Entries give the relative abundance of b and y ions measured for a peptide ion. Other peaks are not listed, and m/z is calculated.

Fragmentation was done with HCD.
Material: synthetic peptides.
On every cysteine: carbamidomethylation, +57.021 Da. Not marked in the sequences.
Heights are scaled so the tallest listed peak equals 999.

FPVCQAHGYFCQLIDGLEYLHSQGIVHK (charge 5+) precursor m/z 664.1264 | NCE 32
<pre>
147.113 = 68 [y1]
245.128 = 85 [b2]
284.172 = 271 [y2]
344.197 = 51 [b3]
383.240 = 102 [y3]
449.205 = 51 [b8²⁺]
453.251 = 68 [y8²⁺]
504.228 = 17 [b4]
509.793 = 34 [y9²⁺]
530.737 = 339 [b9²⁺]
553.346 = 68 [y5]
591.325 = 119 [y10²⁺]
604.271 = 474 [b10²⁺]
655.846 = 220 [y11²⁺]
681.404 = 34 [y6]
684.287 = 372 [b11²⁺]
703.323 = 186 [b6]
712.388 = 68 [y12²⁺]
740.899 = 390 [y13²⁺]
748.316 = 796 [b12²⁺]
768.436 = 220 [y7]
798.412 = 999 [y14²⁺]
804.858 = 152 [b13²⁺]
840.382 = 51 [b7]
854.954 = 372 [y15²⁺]
897.404 = 51 [b8]
905.495 = 271 [y8]
911.497 = 51 [y16²⁺]
1018.579 = 119 [y9]
1060.467 = 102 [b9]
1181.643 = 68 [y10]
1207.535 = 68 [b10]
1310.685 = 34 [y11]
1367.566 = 34 [b11]
</pre>

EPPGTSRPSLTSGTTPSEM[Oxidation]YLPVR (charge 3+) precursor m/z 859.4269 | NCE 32
<pre>
175.119 = 180 [y1]
227.103 = 120 [b2]
274.187 = 40 [y2]
324.155 = 20 [b3]
371.240 = 679 [y3]
484.324 = 170 [y4]
554.279 = 839 [y9²⁺]
604.803 = 120 [y10²⁺]
605.807 = 20 [b12²⁺]
647.388 = 240 [y5]
794.423 = 150 [y6]
923.466 = 130 [y7]
1004.512 = 310 [y18²⁺]
1010.498 = 230 [y8]
1048.028 = 40 [y19²⁺]
1098.552 = 30 [y20²⁺]
1107.550 = 999 [y9]
1127.063 = 40 [y21²⁺]
1175.589 = 410 [y22²⁺]
1208.598 = 120 [y10]
1309.646 = 20 [y11]
1366.667 = 40 [y12]
1368.675 = 70 [b14]
1453.699 = 60 [y13]
1469.723 = 40 [b15]
</pre>

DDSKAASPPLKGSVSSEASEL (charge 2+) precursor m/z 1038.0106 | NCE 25
<pre>
446.188 = 60 [b4]
517.225 = 180 [b5]
548.256 = 50 [y5]
588.262 = 360 [b6]
675.294 = 659 [b7]
722.320 = 80 [y7]
772.347 = 60 [b8]
828.907 = 200 [b17²⁺]
864.426 = 470 [b18²⁺]
907.942 = 310 [b19²⁺]
922.984 = 619 [y19²⁺]
965.442 = 50 [y10]
972.463 = 999 [b20²⁺]
980.497 = 270 [y20²⁺]
982.484 = 140 [b10]
1110.579 = 150 [b11]
1353.701 = 60 [b14]
1400.727 = 310 [y14]
1487.759 = 70 [y15]
</pre>

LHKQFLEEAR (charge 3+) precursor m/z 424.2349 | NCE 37
<pre>
175.119 = 639 [y1]
246.156 = 500 [y2]
251.150 = 569 [b2]
254.156 = 30 [b4²⁺]
375.199 = 529 [y3]
379.245 = 120 [b3]
504.241 = 999 [y4]
507.304 = 120 [b4]
510.777 = 20 [y8²⁺]
579.307 = 30 [y9²⁺]
617.325 = 320 [y5]
654.372 = 40 [b5]
764.394 = 200 [y6]
892.452 = 180 [y7]
1020.547 = 80 [y8]
</pre>

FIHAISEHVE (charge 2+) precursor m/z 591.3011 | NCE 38
<pre>
148.060 = 999 [y1]
247.129 = 290 [y2]
384.188 = 320 [y3]
398.219 = 529 [b3]
461.225 = 300 [y8²⁺]
468.240 = 100 [b8²⁺]
469.256 = 310 [b4]
582.340 = 130 [b5]
600.262 = 150 [y5]
713.346 = 180 [y6]
784.384 = 230 [y7]
798.414 = 160 [b7]
921.442 = 130 [y8]
935.473 = 70 [b8]
</pre>

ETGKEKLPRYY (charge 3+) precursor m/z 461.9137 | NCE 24
<pre>
182.081 = 32 [y1]
231.098 = 32 [b2]
299.653 = 263 [y4²⁺]
356.195 = 126 [y5²⁺]
393.721 = 74 [b7²⁺]
420.242 = 21 [y6²⁺]
484.764 = 32 [y7²⁺]
501.246 = 21 [y3]
548.811 = 21 [y8²⁺]
577.322 = 326 [y9²⁺]
598.298 = 999 [y4]
601.830 = 74 [b10²⁺]
627.846 = 126 [y10²⁺]
673.352 = 32 [b6]
711.382 = 74 [y5]
786.436 = 11 [b7]
</pre>